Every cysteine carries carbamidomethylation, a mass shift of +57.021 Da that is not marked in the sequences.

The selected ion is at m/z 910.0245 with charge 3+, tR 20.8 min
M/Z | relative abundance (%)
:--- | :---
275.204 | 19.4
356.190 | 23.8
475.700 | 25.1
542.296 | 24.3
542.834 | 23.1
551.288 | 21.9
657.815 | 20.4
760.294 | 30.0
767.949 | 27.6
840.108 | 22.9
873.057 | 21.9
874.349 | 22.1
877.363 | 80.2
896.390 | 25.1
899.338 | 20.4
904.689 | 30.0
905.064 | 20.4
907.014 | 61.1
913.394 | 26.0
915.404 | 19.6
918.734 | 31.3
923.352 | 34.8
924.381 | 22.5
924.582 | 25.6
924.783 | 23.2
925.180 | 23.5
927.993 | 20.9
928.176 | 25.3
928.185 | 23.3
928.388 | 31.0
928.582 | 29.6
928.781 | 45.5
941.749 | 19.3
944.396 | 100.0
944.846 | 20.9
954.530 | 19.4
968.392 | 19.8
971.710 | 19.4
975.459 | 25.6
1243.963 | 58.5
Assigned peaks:
- 275.204: y2
- 356.190: b3
- 542.296: y9++
- 760.294: b6
- 877.363: precursor-H3PO4+++
- 954.530: y8
- 1243.963: y20++
Candidate: LQNCEDEDS(ph)DEDDELDSVQHKK - 45%; or LQNCEDEDSDEDDELDS(ph)VQHKK - 20%; or other - 35%

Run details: The sample comes from Homo sapiens. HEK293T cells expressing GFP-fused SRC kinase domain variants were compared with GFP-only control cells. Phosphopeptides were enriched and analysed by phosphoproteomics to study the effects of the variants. Sample details: strain: HEK293T; material: cell lysate; extract: TiO2 phosphopeptide enrichment. Enzymatic digestion was performed using trypsin.